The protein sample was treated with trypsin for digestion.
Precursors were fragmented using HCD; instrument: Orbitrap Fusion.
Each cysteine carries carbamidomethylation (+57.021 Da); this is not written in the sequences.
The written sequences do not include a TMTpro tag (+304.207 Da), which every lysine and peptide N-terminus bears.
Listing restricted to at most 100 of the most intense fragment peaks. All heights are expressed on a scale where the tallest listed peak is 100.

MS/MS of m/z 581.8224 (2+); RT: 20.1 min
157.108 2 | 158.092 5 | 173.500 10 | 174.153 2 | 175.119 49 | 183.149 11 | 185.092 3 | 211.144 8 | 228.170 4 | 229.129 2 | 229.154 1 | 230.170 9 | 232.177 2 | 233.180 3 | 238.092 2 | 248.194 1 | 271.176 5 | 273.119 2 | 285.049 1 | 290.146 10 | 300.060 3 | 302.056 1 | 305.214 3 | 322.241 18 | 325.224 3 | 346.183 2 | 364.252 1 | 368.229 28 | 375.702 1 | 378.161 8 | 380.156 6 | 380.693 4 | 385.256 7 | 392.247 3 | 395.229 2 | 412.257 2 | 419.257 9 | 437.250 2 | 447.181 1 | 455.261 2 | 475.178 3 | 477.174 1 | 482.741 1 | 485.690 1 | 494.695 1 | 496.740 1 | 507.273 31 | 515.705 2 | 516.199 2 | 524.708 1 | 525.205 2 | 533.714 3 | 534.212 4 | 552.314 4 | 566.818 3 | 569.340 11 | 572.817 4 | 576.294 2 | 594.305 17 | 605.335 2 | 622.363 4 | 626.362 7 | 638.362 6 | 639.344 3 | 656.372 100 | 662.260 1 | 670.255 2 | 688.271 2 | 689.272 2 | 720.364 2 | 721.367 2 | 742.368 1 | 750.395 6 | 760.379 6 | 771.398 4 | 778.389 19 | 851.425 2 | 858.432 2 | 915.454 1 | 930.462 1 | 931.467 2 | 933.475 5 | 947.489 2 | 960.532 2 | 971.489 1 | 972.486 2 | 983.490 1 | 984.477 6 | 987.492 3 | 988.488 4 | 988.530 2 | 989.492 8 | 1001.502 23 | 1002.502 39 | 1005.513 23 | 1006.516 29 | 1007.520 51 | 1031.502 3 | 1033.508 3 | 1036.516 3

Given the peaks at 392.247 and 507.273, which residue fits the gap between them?
The gap amounts to 115.026; the matching residue is aspartate (D) at residue mass 115.027.

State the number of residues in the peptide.
Length: 8 residues.

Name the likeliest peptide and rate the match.
SDSPSPLR
Match confidence: strong, 90%

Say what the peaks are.
y1-H2O+: 157.108
y1-NH3+: 158.092
y1+: 175.119
int PL-CO: 183.149
int SP: 185.092
int PL: 211.144
y2-NH3+: 271.176
intact tag: 305.214
a1+: 364.252
y3-NH3+: 368.229
y3+: 385.256
b1+: 392.247
int PSPL: 395.229
y4-NH3+: 455.261
b2+: 507.273
y5-NH3+: 552.314
y5+: 569.340
precursor-H2O++: 572.817
b3-H2O+: 576.294
b3+: 594.305
y6-H2O+: 638.362
y6-NH3+: 639.344
y6+: 656.372
a5+: 750.395
b5-H2O+: 760.379
y7+: 771.398
b5+: 778.389
a7+: 960.532
b7+: 988.530

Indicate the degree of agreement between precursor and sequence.
The calculated m/z equals 581.8230; accordingly, the error equals -1.0 ppm.

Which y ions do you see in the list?
y1, y3, y5, y6 and y7.

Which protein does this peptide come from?
T-complex 11 like 1 (Tcp11l1, A0A8I5ZPS2), residues 42 to 49.

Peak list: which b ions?
b1, b2, b3, b5 and b7.